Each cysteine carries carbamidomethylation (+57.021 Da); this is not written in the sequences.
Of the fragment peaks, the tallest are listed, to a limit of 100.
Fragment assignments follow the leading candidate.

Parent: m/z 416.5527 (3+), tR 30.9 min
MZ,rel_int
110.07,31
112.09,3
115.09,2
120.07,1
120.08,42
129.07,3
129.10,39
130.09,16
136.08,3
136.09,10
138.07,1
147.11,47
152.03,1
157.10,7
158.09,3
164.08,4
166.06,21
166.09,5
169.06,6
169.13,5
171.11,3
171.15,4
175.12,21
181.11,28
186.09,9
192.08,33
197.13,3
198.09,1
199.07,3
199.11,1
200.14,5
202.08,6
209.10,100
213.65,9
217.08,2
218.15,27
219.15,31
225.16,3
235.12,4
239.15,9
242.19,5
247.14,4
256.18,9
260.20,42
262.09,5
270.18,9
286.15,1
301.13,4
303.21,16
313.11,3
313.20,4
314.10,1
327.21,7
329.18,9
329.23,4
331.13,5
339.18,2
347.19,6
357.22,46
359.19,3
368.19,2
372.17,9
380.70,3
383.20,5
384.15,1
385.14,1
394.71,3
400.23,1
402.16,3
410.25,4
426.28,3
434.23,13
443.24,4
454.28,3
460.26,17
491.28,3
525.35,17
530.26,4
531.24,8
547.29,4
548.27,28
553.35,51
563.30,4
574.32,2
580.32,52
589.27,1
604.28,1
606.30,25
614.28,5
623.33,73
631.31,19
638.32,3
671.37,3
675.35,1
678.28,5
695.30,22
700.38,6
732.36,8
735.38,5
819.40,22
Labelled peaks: 209.10 y4-NH3++ | 553.35 b5 | 147.11 y1 | 357.22 b3 | 129.10 y1-H2O | 548.27 y5 | 218.15 y2 | 695.30 y6 | 631.31 y6-CH4SO | 525.35 a5 | 130.09 y1-NH3 | 434.23 y4 | 329.18 y3-H2O | 239.15 b2-NH3 | 256.18 b2 | 531.24 y5-NH3 | 347.19 y3 | 700.38 b6 | 331.13 NSE internal | 678.28 y6-NH3 | 200.14 y2-H2O | 329.23 a3 | 530.26 y5-H2O | 426.28 a4 | 402.16 NSEA internal | 112.09 immonium R-NH3 | 454.28 b4 | 313.11 NSE-H2O internal
Proposed peptide: VRTPVM[Oxidation]NSEAK
Conf.: 99%
PTMs: oxidation on M6
Share of listed intensity explained: 43%
Backbone bonds with an ion: 9 of 10
Measured neutral mass: 1246.636 Da

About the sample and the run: The sample material stems from Homo sapiens. The sample: strain: HEK293T; material: cells; method: Q Exactive, data-dependent MS/MS. enzyme=trypsin. Peptides were fragmented with HCD.